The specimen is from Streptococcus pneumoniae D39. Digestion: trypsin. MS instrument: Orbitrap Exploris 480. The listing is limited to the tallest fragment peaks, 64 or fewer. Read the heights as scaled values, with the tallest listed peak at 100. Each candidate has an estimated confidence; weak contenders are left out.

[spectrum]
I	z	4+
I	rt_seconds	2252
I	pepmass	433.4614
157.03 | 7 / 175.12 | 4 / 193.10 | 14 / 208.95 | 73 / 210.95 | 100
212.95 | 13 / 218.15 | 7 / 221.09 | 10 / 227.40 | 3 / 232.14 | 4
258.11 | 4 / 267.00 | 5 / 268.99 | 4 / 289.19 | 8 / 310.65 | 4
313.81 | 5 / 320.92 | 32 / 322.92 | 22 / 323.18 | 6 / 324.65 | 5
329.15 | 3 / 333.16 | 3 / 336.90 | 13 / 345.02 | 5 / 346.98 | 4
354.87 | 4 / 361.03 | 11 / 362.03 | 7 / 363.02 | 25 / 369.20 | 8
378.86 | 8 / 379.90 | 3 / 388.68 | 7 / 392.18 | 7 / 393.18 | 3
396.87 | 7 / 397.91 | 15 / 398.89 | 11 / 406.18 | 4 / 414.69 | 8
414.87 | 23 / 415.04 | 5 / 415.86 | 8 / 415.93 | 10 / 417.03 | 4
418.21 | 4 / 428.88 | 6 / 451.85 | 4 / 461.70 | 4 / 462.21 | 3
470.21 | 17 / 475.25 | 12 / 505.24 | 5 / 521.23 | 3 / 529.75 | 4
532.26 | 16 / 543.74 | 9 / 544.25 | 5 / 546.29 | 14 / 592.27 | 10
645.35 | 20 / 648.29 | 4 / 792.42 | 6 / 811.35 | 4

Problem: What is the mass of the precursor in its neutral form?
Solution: 1729.816 Da, i.e. (m/z − 1.00728) × 4.

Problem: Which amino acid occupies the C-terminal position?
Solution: Lysine (K)

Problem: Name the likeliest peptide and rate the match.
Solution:
* YGAHGTSHQFVAGEAAK | confident, 99%

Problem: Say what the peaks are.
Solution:
193.10 a2
218.15 y2
221.09 b2
258.11 int(AGE)
289.19 y3
313.81 b9^3
323.18 y7^2
329.15 int(AGEA)
406.18 b8^2
461.70 b9-NH3^2
470.21 b9^2
475.25 y5
505.24 b15^3
543.74 b10^2
546.29 y6
645.35 y7
648.29 b13-H2O^2
792.42 y8
811.35 b8

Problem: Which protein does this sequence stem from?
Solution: Acetate kinase (ackA, Q04IC8), residues 175 to 191.

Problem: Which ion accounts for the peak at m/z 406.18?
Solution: Assignment for m/z 406.18: b8^2, i.e. the first 8 residues (YGAHGTSH), charge 2+.